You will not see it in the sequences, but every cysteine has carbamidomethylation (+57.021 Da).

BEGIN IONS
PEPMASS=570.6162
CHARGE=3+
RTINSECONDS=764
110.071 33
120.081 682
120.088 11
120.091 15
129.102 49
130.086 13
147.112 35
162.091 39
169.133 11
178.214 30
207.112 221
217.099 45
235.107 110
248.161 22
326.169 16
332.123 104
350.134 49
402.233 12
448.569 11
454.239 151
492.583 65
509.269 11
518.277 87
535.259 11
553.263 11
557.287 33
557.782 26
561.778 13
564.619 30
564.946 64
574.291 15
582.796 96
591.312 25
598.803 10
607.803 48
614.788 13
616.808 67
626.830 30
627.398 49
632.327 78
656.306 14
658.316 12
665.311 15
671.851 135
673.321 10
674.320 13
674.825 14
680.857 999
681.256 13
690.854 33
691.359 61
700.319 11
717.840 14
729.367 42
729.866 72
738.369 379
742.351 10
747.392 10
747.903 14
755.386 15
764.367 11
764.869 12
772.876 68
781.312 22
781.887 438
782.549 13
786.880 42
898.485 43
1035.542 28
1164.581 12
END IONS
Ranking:
  FSDPVEHGQRHTATK	99%
PTMs: none | Molecular formula: C73H112N24O24 | Calculated monoisotopic mass: 1708.8281 Da | Error: -0.8 ppm | Termini: one end was not made by the enzyme | Order not shown by the fragments: G8-A13
Ion assignments:
- y1, 147.112
- y2, 248.161
- y8, 898.485
- y9, 1035.542
- y9++, 518.277
- y10, 1164.581
- y10++, 582.796
- y11++, 632.327
- y12++, 680.857
- y12+++, 454.239
- y13++, 738.369
- y13+++, 492.583
- y14++, 781.887
- b2, 235.107
- b3, 350.134
- y1-H2O, 129.102
- y1-NH3, 130.086
- y4-H2O, 402.233
- y9-H2O++, 509.269
- y12-H2O++, 671.851
- y13-H2O++, 729.367
- y14-H2O++, 772.876
- b2-H2O, 217.099
- b3-H2O, 332.123
- a2, 207.112
- prec-NH3+++, 564.946
- int(PVE), 326.169
- Imm-H, 110.071
- Imm-F, 120.081
- y13-H2O++ M+1, 729.866

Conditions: The sample: run type: standard; material: synthetic tryptic peptide pool. Instrument and fragmentation method: Orbitrap Fusion ETD, HCD. Origin: chemical peptide synthesis.